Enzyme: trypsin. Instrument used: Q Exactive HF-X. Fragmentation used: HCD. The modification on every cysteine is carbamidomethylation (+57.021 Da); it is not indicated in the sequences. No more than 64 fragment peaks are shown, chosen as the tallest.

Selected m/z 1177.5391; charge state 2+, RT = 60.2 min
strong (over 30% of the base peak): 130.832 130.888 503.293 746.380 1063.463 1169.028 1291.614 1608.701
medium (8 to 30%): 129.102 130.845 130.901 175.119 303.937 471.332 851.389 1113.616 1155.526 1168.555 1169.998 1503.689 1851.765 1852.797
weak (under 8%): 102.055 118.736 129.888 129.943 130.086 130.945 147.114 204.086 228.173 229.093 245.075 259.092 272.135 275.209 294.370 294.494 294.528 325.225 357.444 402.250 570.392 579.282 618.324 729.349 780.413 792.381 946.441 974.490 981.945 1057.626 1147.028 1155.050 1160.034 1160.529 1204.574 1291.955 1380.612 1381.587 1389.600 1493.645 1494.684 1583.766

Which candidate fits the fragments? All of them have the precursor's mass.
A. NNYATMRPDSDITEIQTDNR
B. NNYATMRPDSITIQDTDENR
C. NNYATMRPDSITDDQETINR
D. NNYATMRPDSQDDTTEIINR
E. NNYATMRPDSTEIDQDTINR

Pick E, NNYATMRPDSTEIDQDTINR.

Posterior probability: 0.99
Peak annotations:
175.119	y1 +R
402.250	y3 +IN
503.293	y4 +T
618.324	y5 +D
746.380	y6 +Q
974.490	y8 +ID
1204.574	y10 +TE
1291.614	y11 +S
1503.689	y13 +PD
946.441	y16 2+ +TMR
981.945	y17 2+ +A
229.093	b2 +NN
851.389	b7
1063.463	b9 +PD
1380.612	b12 +STE
1493.645	b13 +I
1608.701	b14 +D
1851.765	b16 +QD
272.135	y2-NH3
729.349	y6-NH3
1389.600	y12-NH3
1168.555	precursor-H2O 2+
1169.028	precursor-NH3 2+
102.055	imm E